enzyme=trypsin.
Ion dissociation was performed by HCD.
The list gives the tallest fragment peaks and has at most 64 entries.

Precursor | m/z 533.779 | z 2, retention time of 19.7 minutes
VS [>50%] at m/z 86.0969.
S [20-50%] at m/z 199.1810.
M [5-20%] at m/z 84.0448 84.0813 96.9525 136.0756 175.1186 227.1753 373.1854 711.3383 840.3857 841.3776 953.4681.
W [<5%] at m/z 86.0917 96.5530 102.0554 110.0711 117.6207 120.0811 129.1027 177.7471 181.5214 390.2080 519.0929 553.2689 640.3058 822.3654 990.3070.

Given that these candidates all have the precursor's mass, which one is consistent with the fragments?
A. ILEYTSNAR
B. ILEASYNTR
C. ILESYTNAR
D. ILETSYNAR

B, ILEASYNTR.

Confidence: secure
Fragment assignments: 84.0448 is E-H2O immonium | 86.0969 is L/I immonium | 102.0554 is E immonium | 136.0756 is Y immonium | 175.1186 is y1 | 199.1810 is a2 | 227.1753 is b2 | 373.1854 is y3-NH3 | 390.2080 is y3 | 553.2689 is y4 | 640.3058 is y5 | 711.3383 is y6 | 822.3654 is y7-H2O | 840.3857 is y7 | 953.4681 is y8